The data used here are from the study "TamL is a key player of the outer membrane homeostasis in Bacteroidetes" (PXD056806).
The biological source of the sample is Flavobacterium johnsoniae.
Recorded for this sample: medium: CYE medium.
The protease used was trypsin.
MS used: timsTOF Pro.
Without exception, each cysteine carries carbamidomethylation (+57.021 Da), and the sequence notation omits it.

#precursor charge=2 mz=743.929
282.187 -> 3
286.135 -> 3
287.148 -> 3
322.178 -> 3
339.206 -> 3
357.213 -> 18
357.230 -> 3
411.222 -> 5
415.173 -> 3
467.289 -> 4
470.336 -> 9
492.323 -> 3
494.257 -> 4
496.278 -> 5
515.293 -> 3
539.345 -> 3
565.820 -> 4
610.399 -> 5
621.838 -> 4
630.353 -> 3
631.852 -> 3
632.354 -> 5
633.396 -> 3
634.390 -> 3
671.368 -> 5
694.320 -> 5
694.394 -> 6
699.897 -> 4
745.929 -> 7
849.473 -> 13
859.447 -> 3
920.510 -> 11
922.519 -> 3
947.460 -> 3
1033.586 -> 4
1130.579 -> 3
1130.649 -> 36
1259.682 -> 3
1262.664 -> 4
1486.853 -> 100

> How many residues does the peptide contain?
13 residues.

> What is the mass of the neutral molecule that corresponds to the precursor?
Taking the proton mass 1.00728 off the m/z and then multiplying by 2 gives 1485.843 Da.

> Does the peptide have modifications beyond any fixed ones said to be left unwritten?
No, none to report.

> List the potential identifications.
VKEPIASEYPLIK, 0.99

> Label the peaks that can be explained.
339.206 b3-H2O | 357.213 b3 | 411.222 int. EPIA | 470.336 y4 | 565.820 y10++ | 621.838 y11-NH3++ | 630.353 y11++ | 633.396 y5 | 694.394 y12++ | 849.473 y7 | 920.510 y8 | 1033.586 y9 | 1130.649 y10 | 1259.682 y11 | 1486.853 prec

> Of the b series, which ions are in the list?
b3.

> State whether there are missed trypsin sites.
The chain stayed uncut after K2, which makes 1.

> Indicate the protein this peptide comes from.
Alanine dehydrogenase (BKM63_01455, A0A1J7CWB6), residues 74 to 86; number of other genes with the same peptide: 1.

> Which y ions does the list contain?
y4, y5, y7, y8, y9, y10, y11 and y12.